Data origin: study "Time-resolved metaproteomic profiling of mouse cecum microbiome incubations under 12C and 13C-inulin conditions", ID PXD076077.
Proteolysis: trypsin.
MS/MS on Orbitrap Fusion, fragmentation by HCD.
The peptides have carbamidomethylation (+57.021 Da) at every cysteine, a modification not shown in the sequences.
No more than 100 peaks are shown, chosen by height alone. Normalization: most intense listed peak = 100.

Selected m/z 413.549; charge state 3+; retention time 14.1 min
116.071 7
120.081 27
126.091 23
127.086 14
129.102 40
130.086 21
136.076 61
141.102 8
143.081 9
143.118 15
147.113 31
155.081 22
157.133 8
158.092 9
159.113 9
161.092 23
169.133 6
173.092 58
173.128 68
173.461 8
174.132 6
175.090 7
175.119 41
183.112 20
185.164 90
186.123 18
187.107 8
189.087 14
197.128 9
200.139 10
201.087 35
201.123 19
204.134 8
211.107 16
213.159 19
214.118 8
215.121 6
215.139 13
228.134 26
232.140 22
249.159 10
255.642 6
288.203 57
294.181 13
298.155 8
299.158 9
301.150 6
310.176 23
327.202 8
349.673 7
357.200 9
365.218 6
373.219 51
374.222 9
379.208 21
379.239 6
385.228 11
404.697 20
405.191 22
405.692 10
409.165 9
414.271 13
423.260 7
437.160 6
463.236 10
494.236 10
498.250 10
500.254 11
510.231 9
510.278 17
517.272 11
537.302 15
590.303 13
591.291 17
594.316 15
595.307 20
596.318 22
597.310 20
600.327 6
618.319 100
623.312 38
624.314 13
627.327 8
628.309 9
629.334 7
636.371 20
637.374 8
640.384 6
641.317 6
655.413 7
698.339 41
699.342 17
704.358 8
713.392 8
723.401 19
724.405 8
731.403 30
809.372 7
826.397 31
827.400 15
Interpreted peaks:
158.092: y1-NH3
173.092: a2
175.119: y1
201.087: b2
255.642: y4^2
349.673: y6^2
373.219: y3
374.222: y3 M+1
404.697: y7-H2O^2
405.191: y7-NH3^2
405.692: y7-NH3^2 M+1
463.236: y8^2
510.278: y4
623.312: y5-H2O
624.314: y5-H2O M+1
641.317: y5
698.339: y6
699.342: y6 M+1
809.372: y7-NH3
826.397: y7
827.400: y7 M+1
ID: AELVQGMHPTR, probability 99%
PTMs: none | Theoretical neutral mass: 1237.6237 Da | Explained intensity: 25% | Backbone bonds with an ion: 8 of 10 | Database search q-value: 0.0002 | Observed mass: 1237.625 Da | Order taken from the database: A1-E2, P9-T10